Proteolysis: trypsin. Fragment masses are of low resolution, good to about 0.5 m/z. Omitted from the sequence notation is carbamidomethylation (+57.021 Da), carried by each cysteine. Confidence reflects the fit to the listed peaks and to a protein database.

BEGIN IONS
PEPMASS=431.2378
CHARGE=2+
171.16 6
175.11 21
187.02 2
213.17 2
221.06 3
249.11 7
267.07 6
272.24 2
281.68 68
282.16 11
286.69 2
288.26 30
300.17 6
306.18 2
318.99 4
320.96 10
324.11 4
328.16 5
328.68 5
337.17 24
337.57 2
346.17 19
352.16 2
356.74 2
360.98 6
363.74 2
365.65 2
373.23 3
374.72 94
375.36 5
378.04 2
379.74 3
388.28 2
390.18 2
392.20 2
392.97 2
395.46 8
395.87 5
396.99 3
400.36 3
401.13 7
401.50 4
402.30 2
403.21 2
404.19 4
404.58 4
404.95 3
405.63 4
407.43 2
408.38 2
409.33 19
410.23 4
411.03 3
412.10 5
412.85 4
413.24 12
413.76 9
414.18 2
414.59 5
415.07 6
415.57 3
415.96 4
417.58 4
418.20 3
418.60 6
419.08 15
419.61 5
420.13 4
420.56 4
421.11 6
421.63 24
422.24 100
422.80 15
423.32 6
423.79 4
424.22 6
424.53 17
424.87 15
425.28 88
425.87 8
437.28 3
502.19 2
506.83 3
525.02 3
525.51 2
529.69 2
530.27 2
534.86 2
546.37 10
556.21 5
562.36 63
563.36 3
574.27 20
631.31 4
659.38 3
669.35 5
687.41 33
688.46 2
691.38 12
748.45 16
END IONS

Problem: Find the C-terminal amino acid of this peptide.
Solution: Arginine, symbol R.

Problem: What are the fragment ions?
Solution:
175.11  y_1 +R
288.26  y_2 +I
425.28  y_3 +H
562.36  y_4 +H
281.68  y_4(2+)
691.38  y_5 +E
346.17  y_5(2+)
748.45  y_6 +G
374.72  y_6(2+)
171.16  b_2 +LG
300.17  b_3 +E
437.28  b_4 +H
574.27  b_5 +H
687.41  b_6 +I
337.17  y_5-18(2+)
282.16  b_3-18
669.35  b_6-18
272.24  a_3
422.24  precursor-18(2+)
563.36  y_4+i
688.46  b_6+i

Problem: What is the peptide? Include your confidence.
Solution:
1) LGEHHIR (99%)

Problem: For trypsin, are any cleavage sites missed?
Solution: Zero.

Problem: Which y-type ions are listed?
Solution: y1, y2, y3, y4, y5 and y6.

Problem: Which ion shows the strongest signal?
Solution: m/z 422.24 represents precursor-18(2+), namely the whole peptide after loss of water.